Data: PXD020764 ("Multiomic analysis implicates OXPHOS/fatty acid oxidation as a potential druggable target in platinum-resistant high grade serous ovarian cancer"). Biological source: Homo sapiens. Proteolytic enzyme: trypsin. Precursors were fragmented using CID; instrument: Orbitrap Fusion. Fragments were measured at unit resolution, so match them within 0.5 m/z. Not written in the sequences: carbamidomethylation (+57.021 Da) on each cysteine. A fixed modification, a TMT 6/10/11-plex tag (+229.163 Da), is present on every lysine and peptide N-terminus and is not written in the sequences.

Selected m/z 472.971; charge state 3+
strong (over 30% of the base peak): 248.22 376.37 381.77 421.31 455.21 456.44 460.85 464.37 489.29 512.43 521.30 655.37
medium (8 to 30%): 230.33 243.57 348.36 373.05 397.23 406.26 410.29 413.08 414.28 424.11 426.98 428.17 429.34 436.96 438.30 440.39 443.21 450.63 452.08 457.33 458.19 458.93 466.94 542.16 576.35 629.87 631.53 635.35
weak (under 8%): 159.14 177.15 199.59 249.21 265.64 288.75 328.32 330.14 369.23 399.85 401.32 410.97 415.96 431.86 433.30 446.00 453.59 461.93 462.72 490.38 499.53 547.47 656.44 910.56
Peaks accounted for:
* 376.37 = y1 +K
* 489.29 = y2 +I
* 576.35 = y3 +S
* 288.75 = y3^2
* 381.77 = y4^2 +W
* 438.30 = y5^2 +I
* 443.21 = b2 +NV
* 542.16 = b3 +V
* 655.37 = b4 +I
* 328.32 = b4^2
* 421.31 = b5^2 +W
* 521.30 = b7^2 +SI
* 910.56 = b6-H2O
* 512.43 = b7-H2O^2
* 466.94 = parent-H2O^3
* 159.14 = imm W
* 490.38 = y2 13C
* 656.44 = b4 13C
Match: NVVIWSIK
Assignment confidence: 0.99
Close rivals: none
Molecular formula: C62[13C]8H115N13[15N]2O15
Theoretical neutral mass: 1415.8906 Da
Cleavages seen: 6 of 7
From protein: AP-1 complex subunit mu-2 (AP1M2, Q9Y6Q5)
Position in protein: 339-346
Taxon: Homo sapiens
Observed mass: 1415.891 Da
Stretches of unproven order: N1-V2